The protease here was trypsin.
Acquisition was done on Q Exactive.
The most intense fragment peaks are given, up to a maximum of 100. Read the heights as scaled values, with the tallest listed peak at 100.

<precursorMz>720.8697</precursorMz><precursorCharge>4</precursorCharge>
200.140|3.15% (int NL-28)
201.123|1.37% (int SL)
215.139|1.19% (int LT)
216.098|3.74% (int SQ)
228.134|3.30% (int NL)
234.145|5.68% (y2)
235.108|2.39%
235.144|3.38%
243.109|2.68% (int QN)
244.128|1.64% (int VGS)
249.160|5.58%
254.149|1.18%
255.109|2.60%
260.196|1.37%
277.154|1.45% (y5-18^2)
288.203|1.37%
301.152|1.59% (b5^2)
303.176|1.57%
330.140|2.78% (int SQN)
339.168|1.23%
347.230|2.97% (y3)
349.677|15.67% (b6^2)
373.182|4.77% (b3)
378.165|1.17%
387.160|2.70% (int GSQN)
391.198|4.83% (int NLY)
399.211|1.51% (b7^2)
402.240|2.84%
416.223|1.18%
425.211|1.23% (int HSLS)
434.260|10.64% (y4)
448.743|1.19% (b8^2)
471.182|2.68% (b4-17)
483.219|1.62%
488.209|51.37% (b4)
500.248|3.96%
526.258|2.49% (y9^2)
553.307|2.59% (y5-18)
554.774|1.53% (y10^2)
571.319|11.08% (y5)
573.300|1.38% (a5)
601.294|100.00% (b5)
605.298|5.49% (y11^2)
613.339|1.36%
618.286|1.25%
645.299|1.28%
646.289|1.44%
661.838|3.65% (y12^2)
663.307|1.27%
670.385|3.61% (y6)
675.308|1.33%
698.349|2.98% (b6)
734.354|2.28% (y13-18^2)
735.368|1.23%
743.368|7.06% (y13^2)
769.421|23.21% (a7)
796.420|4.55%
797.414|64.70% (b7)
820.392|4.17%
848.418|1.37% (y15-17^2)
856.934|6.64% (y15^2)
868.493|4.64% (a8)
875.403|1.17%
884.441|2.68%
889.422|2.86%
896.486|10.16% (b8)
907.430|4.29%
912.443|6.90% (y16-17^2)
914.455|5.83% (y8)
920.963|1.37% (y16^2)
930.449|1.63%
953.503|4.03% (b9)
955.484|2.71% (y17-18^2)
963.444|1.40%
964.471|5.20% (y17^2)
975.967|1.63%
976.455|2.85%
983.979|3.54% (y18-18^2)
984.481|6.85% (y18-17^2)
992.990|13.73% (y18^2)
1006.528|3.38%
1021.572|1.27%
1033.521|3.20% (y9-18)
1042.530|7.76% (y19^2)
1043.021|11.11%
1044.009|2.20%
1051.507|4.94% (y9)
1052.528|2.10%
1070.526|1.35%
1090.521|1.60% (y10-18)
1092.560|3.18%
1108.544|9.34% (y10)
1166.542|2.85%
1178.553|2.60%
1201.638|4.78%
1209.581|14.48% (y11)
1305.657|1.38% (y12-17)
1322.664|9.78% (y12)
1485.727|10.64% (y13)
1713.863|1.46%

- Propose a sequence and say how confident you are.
  * RTDDLPVVGSQNLYLTGHDEVHSLSK - high, 99%

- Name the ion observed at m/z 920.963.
  Peak at m/z 920.963, assigned y16^2: the last 16 residues (QNLYLTGHDEVHSLSK), charge 2+.

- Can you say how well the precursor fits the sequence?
  Compared with the calculated m/z (720.8676), the error amounts to +2.9 ppm.